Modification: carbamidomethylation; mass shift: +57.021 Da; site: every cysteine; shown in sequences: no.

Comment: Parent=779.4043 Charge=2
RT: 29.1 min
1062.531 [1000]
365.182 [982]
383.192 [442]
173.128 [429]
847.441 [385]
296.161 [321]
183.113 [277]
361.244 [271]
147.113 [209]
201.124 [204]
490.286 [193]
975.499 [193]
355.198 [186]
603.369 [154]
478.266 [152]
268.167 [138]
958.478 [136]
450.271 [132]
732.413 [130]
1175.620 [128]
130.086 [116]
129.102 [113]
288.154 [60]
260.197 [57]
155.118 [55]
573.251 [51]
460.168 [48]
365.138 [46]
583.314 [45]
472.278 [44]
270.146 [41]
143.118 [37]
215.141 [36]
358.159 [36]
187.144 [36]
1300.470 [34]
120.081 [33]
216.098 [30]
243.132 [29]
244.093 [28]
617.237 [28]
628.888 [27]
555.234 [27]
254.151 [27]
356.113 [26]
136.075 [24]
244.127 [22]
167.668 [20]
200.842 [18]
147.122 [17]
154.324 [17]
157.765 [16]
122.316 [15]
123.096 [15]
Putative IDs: {"[-17.0265]-QALSLSQDELETLK": 0.99}
Elemental formula: C67H112N16O26
Precursor error: +0.4 ppm
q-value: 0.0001
Identified fragments: y1-H2O = 129.10, y1-NH3 = 130.09, y1 = 147.11, int LS-CO = 173.13, int LS-H2O = 183.11, int TL-CO = 187.14, int LS = 201.12, int TL = 215.14, int SQ = 216.10, int EL = 243.13, int QD = 244.09, y2 = 260.20, a3 = 268.17, int SLS-H2O = 270.15, int SLS = 288.15, b3 = 296.16, a4 = 355.20, int DEL = 358.16, y3 = 361.24, b4-H2O = 365.18, b4 = 383.19, int SQDE = 460.17, y4-H2O = 472.28, b5-H2O = 478.27, y4 = 490.29, b6 = 583.31, y5 = 603.37, y6 = 732.41, y7 = 847.44, y8-NH3 = 958.48, y8 = 975.50, y9 = 1062.53, y10 = 1175.62

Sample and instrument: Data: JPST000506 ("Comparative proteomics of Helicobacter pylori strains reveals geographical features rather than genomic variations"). The sample: organism: Helicobacter pylori. The protease used was trypsin.